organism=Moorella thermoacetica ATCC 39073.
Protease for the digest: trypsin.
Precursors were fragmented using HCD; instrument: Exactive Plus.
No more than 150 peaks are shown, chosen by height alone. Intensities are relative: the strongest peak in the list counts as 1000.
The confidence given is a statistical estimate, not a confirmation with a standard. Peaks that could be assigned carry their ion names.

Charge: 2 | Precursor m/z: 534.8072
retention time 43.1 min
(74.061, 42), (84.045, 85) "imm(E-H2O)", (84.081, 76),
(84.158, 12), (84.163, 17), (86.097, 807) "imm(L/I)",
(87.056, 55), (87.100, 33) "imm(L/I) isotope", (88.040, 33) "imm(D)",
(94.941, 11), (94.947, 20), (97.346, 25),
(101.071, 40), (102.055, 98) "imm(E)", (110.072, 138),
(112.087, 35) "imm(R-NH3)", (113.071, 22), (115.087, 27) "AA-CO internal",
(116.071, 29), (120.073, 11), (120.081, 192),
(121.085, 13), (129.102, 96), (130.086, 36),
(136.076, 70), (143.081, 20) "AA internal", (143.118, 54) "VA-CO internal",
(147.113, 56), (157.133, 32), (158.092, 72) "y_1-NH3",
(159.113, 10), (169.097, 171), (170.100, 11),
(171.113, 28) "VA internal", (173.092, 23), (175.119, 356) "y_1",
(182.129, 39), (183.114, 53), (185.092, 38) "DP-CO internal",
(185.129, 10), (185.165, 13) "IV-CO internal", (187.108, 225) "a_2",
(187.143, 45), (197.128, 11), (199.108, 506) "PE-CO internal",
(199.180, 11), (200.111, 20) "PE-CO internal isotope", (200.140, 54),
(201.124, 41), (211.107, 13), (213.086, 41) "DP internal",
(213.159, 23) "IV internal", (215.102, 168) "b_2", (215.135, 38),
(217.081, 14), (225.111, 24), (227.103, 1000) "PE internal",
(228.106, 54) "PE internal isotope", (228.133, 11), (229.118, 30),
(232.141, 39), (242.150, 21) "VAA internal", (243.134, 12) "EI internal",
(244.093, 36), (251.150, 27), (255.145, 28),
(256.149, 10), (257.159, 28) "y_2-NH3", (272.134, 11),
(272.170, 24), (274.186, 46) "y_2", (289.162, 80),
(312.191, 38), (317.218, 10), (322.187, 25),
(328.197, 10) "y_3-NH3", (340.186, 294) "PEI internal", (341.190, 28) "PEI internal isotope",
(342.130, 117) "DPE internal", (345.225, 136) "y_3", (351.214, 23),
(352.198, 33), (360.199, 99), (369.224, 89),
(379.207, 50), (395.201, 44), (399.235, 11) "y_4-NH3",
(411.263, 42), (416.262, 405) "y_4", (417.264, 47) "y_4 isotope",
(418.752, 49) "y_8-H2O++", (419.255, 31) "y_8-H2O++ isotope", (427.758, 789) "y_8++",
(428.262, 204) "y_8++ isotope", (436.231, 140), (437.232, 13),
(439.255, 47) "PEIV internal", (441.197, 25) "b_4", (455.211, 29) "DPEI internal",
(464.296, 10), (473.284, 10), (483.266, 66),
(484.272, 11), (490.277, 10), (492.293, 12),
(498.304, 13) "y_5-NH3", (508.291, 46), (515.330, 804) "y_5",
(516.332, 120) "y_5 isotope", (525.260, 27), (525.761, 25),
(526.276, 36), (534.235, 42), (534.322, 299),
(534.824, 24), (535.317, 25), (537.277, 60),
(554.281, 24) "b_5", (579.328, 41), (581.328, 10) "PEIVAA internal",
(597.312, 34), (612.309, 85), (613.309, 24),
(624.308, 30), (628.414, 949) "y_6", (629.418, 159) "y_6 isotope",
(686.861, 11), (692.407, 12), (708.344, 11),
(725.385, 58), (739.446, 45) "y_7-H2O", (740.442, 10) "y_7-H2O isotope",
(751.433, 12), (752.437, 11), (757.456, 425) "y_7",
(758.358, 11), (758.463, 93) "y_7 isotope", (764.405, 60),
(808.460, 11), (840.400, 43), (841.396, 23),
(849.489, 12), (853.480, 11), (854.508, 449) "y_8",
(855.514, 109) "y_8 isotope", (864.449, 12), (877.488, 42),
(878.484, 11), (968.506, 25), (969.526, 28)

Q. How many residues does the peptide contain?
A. A total of 10 residues.

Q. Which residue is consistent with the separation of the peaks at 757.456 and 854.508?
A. For a gap of 97.052, the match is proline (P), with residue mass 97.053.

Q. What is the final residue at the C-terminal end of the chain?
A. R, arginine.

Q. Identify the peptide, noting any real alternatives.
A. VDPEIVAAVR, 99%